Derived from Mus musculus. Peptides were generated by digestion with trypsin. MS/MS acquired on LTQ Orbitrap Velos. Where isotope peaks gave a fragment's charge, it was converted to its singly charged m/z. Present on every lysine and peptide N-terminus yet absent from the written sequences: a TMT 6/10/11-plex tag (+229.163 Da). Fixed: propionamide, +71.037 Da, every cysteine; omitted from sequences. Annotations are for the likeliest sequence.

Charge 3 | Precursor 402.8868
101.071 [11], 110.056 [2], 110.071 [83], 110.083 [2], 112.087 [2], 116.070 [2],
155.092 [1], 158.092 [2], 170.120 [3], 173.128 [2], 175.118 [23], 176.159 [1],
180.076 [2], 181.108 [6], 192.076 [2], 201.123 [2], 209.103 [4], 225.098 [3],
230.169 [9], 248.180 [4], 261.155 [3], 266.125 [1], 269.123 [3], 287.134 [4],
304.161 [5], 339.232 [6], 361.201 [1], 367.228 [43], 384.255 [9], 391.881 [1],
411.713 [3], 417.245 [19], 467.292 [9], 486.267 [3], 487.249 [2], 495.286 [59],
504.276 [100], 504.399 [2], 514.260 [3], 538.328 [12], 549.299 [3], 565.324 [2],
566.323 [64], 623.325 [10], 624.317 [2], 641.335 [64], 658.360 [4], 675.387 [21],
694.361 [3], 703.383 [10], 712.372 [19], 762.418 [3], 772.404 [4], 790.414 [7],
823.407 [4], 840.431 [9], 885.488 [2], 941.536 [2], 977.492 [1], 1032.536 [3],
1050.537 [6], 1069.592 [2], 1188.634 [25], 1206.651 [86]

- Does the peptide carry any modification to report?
  No reportable modification.

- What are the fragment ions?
  - imm Q, 101.071
- imm H, 110.071
- imm R-NH3, 112.087
- y1-NH3, 158.092
- internal SL-CO, 173.128
- y1, 175.118
- internal AH-CO, 181.108
- internal SL, 201.123
- internal AH, 209.103
- internal HS, 225.098
- intact tag, 230.169
- y2-NH3, 287.134
- y2, 304.161
- a1, 339.232
- b1, 367.228
- y7-H2O++, 411.713
- y3, 417.245
- a2, 467.292
- y4-H2O, 486.267
- y4-NH3, 487.249
- b2, 495.286
- y4, 504.276
- a3, 538.328
- b3-NH3, 549.299
- b3, 566.323
- y5-H2O, 623.325
- y5, 641.335
- a4, 675.387
- y6-H2O, 694.361
- b4, 703.383
- y6, 712.372
- a5, 762.418
- b5-H2O, 772.404
- b5, 790.414
- y7-NH3, 823.407
- y7, 840.431
- b6-H2O, 885.488
- b7, 1032.536
- parent, 1206.651

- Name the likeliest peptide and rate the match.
  HQAHSLER
Certainty: strong, 90%

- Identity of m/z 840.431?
  m/z 840.431 is assigned as y7, that is, the last 7 residues (QAHSLER), charge 1+.

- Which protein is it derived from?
  Myelin proteolipid protein (Plp1, P60202), residues 130 to 137.

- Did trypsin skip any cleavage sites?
  No, none.

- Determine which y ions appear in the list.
  y1, y2, y3, y4, y5, y6 and y7.